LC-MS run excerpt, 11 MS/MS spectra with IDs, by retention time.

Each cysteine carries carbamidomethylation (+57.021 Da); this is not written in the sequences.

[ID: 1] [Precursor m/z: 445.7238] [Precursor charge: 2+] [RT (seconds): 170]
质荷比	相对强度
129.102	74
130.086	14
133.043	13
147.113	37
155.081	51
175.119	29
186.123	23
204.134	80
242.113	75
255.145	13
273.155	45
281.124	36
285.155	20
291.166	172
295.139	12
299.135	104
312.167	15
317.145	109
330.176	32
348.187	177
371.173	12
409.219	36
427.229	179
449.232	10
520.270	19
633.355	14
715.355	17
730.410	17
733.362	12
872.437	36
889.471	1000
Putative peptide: CPLASTNK
ID confidence: 90%
Annotated peaks:
y1-H2O	129.102
y1-NH3	130.086
a1	133.043
y1	147.113
b3	371.173
y4	449.232
y5	520.270
y6	633.355
y7	730.410

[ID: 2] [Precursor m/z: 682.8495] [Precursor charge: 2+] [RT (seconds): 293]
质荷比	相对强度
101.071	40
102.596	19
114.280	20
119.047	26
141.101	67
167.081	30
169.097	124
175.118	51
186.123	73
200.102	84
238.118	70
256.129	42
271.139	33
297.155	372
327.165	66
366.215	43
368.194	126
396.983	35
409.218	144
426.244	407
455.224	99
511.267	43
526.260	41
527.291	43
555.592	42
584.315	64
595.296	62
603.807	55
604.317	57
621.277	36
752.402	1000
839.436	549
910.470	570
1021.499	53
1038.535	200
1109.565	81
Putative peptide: ASPAQASPAGTPPGR
ID confidence: 99%
Annotated peaks:
immonium Q	101.071
internal-PA-CO	141.101
internal-PA	169.097
y1	175.118
internal-AQ	200.102
b3-H2O	238.118
b3	256.129
internal-AQA	271.139
internal-PAQ	297.155
b4	327.165
y8-NH3²⁺	368.194
y4-NH3	409.218
y4	426.244
b5	455.224
b6	526.260
y5	527.291
y6	584.315
y13-NH3²⁺	595.296
y13²⁺	603.807
y8	752.402
y9	839.436
y10	910.470
y11-NH3	1021.499
y11	1038.535
y12	1109.565

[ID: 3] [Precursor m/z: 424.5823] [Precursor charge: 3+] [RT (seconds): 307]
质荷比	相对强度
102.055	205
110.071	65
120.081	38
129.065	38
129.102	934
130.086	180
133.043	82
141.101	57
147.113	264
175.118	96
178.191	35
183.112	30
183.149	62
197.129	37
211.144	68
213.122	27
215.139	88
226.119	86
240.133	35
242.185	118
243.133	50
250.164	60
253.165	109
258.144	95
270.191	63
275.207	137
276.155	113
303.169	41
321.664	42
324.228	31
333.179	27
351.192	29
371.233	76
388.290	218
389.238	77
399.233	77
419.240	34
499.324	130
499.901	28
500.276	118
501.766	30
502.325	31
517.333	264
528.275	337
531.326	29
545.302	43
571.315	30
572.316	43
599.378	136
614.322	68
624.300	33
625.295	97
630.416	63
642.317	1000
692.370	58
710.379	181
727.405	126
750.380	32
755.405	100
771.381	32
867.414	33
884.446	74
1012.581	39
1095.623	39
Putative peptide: LREENLELKK
ID confidence: 99%
Annotated peaks:
immonium E	102.055
y1-H2O	129.102
y1-NH3	130.086
y1	147.113
internal-LE-CO	215.139
internal-LK	242.185
internal-LE	243.133
y4-H2O²⁺	250.164
b2-NH3	253.165
b2	270.191
y2	275.207
b5²⁺	321.664
y3	388.290
b3	399.233
y4-H2O	499.324
y4	517.333
b4	528.275
y9-NH3²⁺	571.315
a5	614.322
b5-NH3	625.295
y5	630.416
b5	642.317
a6	727.405
b6	755.405
b7-NH3	867.414
b7	884.446

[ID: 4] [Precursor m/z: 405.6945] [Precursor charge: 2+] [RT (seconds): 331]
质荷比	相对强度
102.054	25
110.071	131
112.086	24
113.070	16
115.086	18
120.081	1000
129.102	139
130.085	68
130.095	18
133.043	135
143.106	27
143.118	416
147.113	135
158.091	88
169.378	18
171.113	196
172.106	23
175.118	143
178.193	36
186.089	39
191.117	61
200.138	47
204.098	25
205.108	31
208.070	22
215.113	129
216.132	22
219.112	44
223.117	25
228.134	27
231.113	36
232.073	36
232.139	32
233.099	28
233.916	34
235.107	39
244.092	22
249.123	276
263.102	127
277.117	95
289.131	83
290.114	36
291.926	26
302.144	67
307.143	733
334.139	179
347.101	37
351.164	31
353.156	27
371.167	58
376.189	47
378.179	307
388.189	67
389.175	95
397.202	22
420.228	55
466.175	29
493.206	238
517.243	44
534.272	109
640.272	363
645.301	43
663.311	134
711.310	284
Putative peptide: VAFDACK
ID confidence: 99%
Annotated peaks:
immonium F	120.081
y1-H2O	129.102
y1-NH3	130.085
immonium C(cam)	133.043
a2	143.118
y1	147.113
b2	171.113
internal-AF-CO	191.117
internal-AF	219.112
internal-AC	232.073
internal-FD-CO	235.107
internal-FD	263.102
y2-H2O	289.131
y2-NH3	290.114
y2	307.143
internal-AFD	334.139
internal-DAC	347.101
y3	378.179
y4	493.206
y5	640.272
y6	711.310

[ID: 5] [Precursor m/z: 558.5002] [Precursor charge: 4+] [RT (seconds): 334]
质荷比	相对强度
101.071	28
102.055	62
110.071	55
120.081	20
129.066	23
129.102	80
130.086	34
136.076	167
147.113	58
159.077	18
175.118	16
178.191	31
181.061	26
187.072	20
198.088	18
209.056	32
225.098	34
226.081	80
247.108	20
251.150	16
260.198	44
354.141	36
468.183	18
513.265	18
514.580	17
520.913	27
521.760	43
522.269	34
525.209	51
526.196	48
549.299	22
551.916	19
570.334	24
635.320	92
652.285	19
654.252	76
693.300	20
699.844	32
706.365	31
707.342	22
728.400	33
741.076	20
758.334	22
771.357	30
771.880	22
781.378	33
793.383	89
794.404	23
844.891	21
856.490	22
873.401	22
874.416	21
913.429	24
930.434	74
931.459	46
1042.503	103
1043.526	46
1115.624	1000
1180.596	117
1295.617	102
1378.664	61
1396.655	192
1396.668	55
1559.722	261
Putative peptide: QNENGEYTDHLHSASCQIK
ID confidence: 99%
Annotated peaks:
a1	101.071
immonium E	102.055
immonium H	110.071
y1-H2O	129.102
y1-NH3	130.086
immonium Y	136.076
y1	147.113
internal-SA	159.077
internal-GE	187.072
b2-H2O	225.098
b2-NH3	226.081
internal-HL	251.150
y2	260.198
b3-H2O	354.141
b4-H2O	468.183
y9-H2O²⁺	513.265
y9²⁺	522.269
b5-H2O	525.209
b5-NH3	526.196
y5	635.320
b6-H2O	654.252
y13-H2O²⁺	771.357
y7	793.383
y14²⁺	844.891
y15²⁺	873.401
y8-NH3	913.429
y9	1043.526
y10	1180.596
y11	1295.617
y12-H2O	1378.664
y12	1396.668
y13	1559.722

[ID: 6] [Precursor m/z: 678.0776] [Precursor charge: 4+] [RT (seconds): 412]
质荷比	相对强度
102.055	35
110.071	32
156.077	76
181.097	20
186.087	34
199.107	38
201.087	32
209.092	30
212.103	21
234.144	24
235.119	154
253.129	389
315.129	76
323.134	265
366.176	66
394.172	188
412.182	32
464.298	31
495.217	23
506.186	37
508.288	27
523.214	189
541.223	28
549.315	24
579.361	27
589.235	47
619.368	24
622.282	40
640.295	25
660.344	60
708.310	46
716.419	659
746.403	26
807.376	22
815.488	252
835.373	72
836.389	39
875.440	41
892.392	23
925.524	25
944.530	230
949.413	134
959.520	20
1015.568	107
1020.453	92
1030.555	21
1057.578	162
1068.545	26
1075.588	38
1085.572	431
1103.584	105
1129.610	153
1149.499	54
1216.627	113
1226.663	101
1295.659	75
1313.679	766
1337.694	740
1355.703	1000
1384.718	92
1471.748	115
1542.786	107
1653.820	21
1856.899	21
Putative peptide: EPENHFVGGAEASAPGEAGRPLNSTSK
ID confidence: 90%
Annotated peaks:
a1	102.055
immonium H	110.071
internal-GGA	186.087
a2	199.107
b2-H2O	209.092
y2	234.144
internal-GGAE	315.129
internal-PGEAG	412.182
b5-H2O	589.235
y7	746.403
b7-H2O	835.373
b8-H2O	892.392
b9-H2O	949.413
y9	959.520
b10-H2O	1020.453
y10	1030.555
b11-H2O	1149.499
y12	1216.627
y13-H2O	1295.659
y13	1313.679
y14	1384.718
y15	1471.748
y16	1542.786
y17-H2O	1653.820
y20	1856.899

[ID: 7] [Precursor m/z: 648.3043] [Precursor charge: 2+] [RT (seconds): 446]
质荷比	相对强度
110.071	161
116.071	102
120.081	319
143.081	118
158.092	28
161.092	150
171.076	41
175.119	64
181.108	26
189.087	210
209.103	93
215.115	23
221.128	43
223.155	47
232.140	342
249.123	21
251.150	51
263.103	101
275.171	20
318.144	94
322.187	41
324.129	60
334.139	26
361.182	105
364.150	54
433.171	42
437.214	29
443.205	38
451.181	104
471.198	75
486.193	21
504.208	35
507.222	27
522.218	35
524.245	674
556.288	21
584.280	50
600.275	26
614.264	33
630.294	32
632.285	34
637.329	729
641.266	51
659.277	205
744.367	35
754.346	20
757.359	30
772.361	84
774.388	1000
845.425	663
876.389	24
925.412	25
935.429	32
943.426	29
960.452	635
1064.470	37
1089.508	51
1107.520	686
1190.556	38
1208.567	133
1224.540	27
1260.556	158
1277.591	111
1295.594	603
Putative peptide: STFDAHIYEGR
ID confidence: 99%
Annotated peaks:
immonium H	110.071
immonium F	120.081
y1-NH3	158.092
a2	161.092
b2-H2O	171.076
y1	175.119
internal-AH-CO	181.108
b2	189.087
internal-AH	209.103
y2-NH3	215.115
internal-TF-CO	221.128
internal-HI-CO	223.155
y2	232.140
internal-TF	249.123
internal-HI	251.150
internal-FD	263.103
b3-H2O	318.144
internal-AHI	322.187
internal-DAH	324.129
internal-FDA	334.139
y3	361.182
internal-TFD	364.150
b4-H2O	433.171
internal-DAHI	437.214
b4	451.181
internal-FDAH	471.198
b5-H2O	504.208
y4-NH3	507.222
b5	522.218
y4	524.245
y5	637.329
b6-H2O	641.266
b6	659.277
a7	744.367
b7-H2O	754.346
y6-NH3	757.359
b7	772.361
y6	774.388
y7	845.425
b8	935.429
y8-NH3	943.426
y8	960.452
b9	1064.470
y9-H2O	1089.508
y9	1107.520
y10-H2O	1190.556
y10	1208.567
parent	1295.594

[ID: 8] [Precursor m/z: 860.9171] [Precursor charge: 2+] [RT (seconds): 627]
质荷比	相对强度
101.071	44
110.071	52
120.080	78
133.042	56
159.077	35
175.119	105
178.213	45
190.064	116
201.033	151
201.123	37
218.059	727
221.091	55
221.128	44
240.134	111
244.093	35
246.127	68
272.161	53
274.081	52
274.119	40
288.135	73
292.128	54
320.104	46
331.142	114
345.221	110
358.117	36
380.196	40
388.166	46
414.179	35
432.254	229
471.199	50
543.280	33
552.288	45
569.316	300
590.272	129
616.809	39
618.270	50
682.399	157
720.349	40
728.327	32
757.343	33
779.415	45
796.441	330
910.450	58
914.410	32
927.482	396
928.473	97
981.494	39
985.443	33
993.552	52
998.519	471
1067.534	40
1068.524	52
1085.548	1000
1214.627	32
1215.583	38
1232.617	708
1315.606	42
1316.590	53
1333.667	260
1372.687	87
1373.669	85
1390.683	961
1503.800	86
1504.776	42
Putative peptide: GCIGTFSAMNLHSGLR
ID confidence: 99%
Annotated peaks:
immonium H	110.071
immonium F	120.080
immonium C(cam)	133.042
internal-GT	159.077
y1	175.119
a2	190.064
b2	218.059
internal-CI-CO	246.127
internal-IGT	272.161
internal-CI	274.119
b3	331.142
y3	345.221
b4	388.166
y4	432.254
b5-H2O	471.199
y10²⁺	543.280
y5-NH3	552.288
y5	569.316
y11²⁺	616.809
b6-H2O	618.270
y6	682.399
y7-NH3	779.415
y7	796.441
y8-NH3	910.450
y8	927.482
y9-NH3	981.494
y9	998.519
y10-H2O	1067.534
y10-NH3	1068.524
y10	1085.548
y11-NH3	1215.583
y11	1232.617
y12	1333.667
y13-H2O	1372.687
y13-NH3	1373.669
y13	1390.683

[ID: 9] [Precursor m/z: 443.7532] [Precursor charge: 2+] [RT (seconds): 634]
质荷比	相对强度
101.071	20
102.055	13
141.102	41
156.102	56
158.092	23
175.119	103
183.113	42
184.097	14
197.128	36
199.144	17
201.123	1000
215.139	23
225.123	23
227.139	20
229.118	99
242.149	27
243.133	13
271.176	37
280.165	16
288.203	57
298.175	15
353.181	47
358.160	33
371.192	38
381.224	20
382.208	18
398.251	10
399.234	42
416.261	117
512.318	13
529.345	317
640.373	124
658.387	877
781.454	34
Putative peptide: DIELQIR
ID confidence: 99%
Annotated peaks:
immonium Q	101.071
immonium E	102.055
y1-NH3	158.092
y1	175.119
a2	201.123
internal-IE-CO	215.139
internal-IE-H2O	225.123
b2	229.118
internal-LQ	242.149
internal-IE	243.133
y2-NH3	271.176
y2	288.203
internal-ELQ-H2O	353.181
b3	358.160
internal-ELQ	371.192
y3-H2O	398.251
y3-NH3	399.234
y3	416.261
y4-NH3	512.318
y4	529.345
y5-H2O	640.373
y5	658.387

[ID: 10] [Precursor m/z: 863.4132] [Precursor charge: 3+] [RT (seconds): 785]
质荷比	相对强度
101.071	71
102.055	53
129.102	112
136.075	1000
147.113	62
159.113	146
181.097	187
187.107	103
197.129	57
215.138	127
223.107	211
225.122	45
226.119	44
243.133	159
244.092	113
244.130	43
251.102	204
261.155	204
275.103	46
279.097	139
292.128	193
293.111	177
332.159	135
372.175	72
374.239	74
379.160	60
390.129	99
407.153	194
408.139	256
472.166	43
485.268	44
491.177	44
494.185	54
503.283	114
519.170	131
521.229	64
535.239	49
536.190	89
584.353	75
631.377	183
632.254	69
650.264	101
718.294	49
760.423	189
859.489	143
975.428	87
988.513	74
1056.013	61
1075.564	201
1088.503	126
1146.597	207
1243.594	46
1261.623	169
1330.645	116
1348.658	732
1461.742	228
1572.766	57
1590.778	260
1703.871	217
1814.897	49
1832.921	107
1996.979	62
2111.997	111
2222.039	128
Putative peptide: VSYQDYEIEISDASEVEKEINK
ID confidence: 99%
Annotated peaks:
immonium Q	101.071
immonium E	102.055
y1-H2O	129.102
immonium Y	136.075
y1	147.113
a2	159.113
b2	187.107
internal-EI-CO	215.138
internal-SY-CO	223.107
internal-EI-H2O	225.122
internal-EI	243.133
internal-QD	244.092
y2-NH3	244.130
internal-SY	251.102
y2	261.155
internal-YE-H2O	275.103
internal-DY	279.097
internal-YQ	292.128
internal-YE	293.111
b3-H2O	332.159
internal-EIE	372.175
y3	374.239
internal-SYQ	379.160
internal-DYE-H2O	390.129
internal-YQD	407.153
internal-DYE	408.139
y4-H2O	485.268
internal-SYQD	494.185
y4	503.283
internal-YEIE	535.239
y5	631.377
y6	760.423
y7	859.489
y18²⁺	1056.013
y9	1075.564
y10	1146.597
y11	1261.623
y12-H2O	1330.645
y12	1348.658
y13	1461.742
y14-H2O	1572.766
y14	1590.778
y15	1703.871
y16-H2O	1814.897
y16	1832.921
y19-NH3	2222.039

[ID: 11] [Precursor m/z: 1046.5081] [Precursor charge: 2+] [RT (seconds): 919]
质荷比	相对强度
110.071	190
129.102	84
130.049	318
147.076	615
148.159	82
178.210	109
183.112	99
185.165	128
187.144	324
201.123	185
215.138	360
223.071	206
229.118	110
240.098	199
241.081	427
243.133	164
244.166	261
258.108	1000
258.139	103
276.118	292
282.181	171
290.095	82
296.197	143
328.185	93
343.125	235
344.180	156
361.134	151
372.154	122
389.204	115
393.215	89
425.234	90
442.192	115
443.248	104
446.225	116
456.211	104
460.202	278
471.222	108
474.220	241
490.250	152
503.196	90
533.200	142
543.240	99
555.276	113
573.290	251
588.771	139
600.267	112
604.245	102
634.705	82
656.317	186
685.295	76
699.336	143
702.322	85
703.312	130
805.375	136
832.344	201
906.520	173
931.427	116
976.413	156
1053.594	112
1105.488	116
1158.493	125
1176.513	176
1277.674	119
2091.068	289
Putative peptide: ISDSAVTMDGQAVEVVTLEQ
ID confidence: 99%
Annotated peaks:
y1-NH3	130.049
y1	147.076
b2-H2O	183.112
b2	201.123
y2-H2O	258.108
y2	276.118
internal-VEV	328.185
internal-TLE	344.180
internal-SDSA	361.134
y3	389.204
internal-VTLE	443.248
a5	446.225
b5-H2O	456.211
b5	474.220
y4	490.250
b6-H2O	555.276
b6	573.290
b7-H2O	656.317
b8	805.375
b11	1105.488
b12-H2O	1158.493
b12	1176.513

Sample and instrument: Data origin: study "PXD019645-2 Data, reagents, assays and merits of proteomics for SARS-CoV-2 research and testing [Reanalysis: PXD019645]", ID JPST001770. The study provides deep-scale proteomes of cell lines used in SARS-CoV-2 research (Calu-3, Caco-2, ACE2-transfected A549 and Vero E6) and follows proteome changes in Vero E6 cells on viral infection. It also builds spectral libraries for DIA and PRM assays of SARS-CoV-2 proteins. Enzymatic digestion was performed using trypsin. Instrument used: Orbitrap Fusion Lumos.